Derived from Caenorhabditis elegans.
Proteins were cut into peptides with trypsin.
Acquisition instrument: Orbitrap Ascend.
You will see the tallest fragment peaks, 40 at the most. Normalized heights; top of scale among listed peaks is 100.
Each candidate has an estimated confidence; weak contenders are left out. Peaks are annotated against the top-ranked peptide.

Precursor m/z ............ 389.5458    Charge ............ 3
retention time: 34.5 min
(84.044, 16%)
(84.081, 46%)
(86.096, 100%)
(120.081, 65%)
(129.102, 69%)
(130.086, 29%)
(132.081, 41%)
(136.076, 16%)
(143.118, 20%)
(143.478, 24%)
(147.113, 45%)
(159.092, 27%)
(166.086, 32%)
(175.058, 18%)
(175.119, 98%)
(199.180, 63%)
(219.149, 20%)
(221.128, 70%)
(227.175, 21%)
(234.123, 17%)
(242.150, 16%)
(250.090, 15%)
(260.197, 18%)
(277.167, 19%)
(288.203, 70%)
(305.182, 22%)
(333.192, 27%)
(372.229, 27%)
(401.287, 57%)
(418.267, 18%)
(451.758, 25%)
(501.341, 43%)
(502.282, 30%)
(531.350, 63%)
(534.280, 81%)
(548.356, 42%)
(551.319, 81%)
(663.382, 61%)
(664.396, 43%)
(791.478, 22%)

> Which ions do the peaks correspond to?
y1	175.119
y2	288.203
y3	401.287
y4	548.356
y5	663.382
y6	791.478
y8^2	534.280
y7-H2O^2	451.758
y8-CH4SO^2	502.282
immonium E-H2O	84.044
immonium K-NH3	84.081
immonium L/I	86.096
immonium F	120.081

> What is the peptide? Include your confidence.
VM[Oxidation]EKDFLLR
Estimated confidence: 0.99

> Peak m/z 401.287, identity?
The signal at m/z 401.287 corresponds to y3, namely the last 3 residues (LLR), charge 1+.

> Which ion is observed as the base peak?
The m/z 86.096 peak is immonium L/I, meaning the immonium ion of leucine or isoleucine.